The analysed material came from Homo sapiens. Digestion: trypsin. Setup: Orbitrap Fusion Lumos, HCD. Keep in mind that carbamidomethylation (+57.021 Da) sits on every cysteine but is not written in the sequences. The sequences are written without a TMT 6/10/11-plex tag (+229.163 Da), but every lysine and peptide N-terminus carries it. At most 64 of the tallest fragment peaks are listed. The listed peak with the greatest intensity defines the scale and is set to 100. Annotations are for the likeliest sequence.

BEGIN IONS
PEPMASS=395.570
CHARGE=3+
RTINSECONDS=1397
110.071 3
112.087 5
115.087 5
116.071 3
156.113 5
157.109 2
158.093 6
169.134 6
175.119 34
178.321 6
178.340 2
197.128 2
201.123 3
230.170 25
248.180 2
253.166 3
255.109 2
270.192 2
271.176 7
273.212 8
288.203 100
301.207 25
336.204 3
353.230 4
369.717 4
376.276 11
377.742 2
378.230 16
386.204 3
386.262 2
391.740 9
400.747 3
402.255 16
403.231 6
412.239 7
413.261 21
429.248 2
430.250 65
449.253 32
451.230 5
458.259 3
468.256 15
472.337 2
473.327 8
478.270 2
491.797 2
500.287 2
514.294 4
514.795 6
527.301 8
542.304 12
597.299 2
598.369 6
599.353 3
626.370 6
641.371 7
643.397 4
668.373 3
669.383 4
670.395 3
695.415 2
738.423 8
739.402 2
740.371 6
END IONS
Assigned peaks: y1 (175.119), y2 (288.203), y3 (403.231), y6^2 (378.230), b1 (301.207), b2 (430.250), b3 (527.301), b4 (626.370), b5^2 (391.740), b6^2 (449.253), y1-H2O (157.109), y1-NH3 (158.093), y2-H2O (270.192), y2-NH3 (271.176), y3-NH3 (386.204), y4-NH3 (542.304), y5-NH3 (641.371), y6-NH3 (738.423), y6-NH3^2 (369.717), b2-H2O (412.239), a1 (273.212), a2 (402.255), PV-CO internal (169.134), PV internal (197.128), PVR internal (353.230), PVRD internal (468.256), imm(R-NH3) (112.087), intact tag (230.170)
Top hit: AEPVRDIR - 0.99
Modifications: only the fixed ones; Calculated mass: 1183.6876 Da; Intensity explained: 75%; Bond coverage: 7 of 7; Protein match: Protein Wiz (WIZ, O95785); Species: Homo sapiens; Precursor neutral mass: 1183.688 Da